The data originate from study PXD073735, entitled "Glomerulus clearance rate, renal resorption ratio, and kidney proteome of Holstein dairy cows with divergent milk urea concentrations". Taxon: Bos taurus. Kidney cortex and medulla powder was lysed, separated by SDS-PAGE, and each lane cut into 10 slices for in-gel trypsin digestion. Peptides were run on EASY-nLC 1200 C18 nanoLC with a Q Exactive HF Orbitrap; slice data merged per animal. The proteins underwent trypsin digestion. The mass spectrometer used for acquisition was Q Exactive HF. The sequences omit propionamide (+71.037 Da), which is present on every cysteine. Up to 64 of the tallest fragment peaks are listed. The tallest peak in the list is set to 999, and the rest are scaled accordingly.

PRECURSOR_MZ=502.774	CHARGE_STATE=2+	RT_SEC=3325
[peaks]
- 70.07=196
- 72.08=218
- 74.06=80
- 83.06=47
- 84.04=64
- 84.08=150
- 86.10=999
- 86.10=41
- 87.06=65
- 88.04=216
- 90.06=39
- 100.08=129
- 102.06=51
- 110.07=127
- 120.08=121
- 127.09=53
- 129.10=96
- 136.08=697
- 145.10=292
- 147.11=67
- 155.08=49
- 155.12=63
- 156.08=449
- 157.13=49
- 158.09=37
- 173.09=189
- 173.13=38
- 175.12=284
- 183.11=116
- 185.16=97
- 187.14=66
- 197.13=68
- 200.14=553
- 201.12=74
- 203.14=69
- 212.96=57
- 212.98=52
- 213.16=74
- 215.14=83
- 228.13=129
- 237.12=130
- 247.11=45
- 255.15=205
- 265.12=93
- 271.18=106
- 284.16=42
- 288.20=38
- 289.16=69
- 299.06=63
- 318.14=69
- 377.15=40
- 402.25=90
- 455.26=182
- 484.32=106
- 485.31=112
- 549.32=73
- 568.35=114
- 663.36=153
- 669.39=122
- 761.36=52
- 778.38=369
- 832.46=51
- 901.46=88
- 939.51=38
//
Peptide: ATYTISIVH (confident)
Modified residues: none
Share of listed intensity explained: 55%
Taxon: Bos taurus
Measured neutral mass: 1003.533 Da
Specificity: one end was not made by the enzyme
Order taken from the database: A1-T2, S6-I7
Explained peaks:
  72.08 V immonium
  74.06 T immonium
  86.10 L/I immonium
  110.07 H immonium
  136.08 Y immonium
  145.10 a2
  155.08 b2-H2O
  156.08 y1
  173.09 b2
  173.13 int. IS-CO
  183.11 int. IS-H2O
  185.16 int. IV-CO
  187.14 int. TI-CO
  197.13 int. TI-H2O
  201.12 int. IS
  213.16 int. IV
  215.14 int. TI
  228.13 y4++
  237.12 int. TY-CO
  247.11 int. TY-H2O
  255.15 y2
  265.12 int. TY
  318.14 b3-H2O
  455.26 y4
  568.35 y5
  669.39 y6
  832.46 y7